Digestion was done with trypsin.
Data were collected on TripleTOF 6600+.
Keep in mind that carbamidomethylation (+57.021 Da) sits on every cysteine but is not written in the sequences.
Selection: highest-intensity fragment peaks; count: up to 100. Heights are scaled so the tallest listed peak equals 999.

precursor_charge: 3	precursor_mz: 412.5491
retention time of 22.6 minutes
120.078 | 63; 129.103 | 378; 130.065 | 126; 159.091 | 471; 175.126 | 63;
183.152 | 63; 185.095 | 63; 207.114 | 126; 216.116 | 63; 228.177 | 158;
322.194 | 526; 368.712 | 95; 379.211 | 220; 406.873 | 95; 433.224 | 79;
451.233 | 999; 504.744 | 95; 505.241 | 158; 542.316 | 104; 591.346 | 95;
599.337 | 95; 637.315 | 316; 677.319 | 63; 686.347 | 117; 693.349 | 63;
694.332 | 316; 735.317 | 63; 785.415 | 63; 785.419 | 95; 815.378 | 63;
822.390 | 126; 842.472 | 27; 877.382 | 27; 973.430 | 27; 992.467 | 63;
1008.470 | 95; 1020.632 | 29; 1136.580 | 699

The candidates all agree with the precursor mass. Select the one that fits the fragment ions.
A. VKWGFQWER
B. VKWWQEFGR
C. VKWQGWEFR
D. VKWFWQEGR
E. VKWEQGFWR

Answer: C
Tally of matched b and y ions: 4 for A, 5 for B, 11 for C, 4 for D and 5 for E.

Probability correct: 99%
What each peak is: 120.08 -> Imm-F, 159.09 -> Imm-W, 322.19 -> y2, 406.87 -> parent-NH3³⁺, 433.22 -> y3-H2O, 451.23 -> y3, 504.74 -> y7²⁺, 542.32 -> b4, 599.34 -> b5, 637.32 -> y4, 677.32 -> y5-NH3, 694.33 -> y5, 785.42 -> b6, 822.39 -> y6, 1008.47 -> y7, 1136.58 -> y8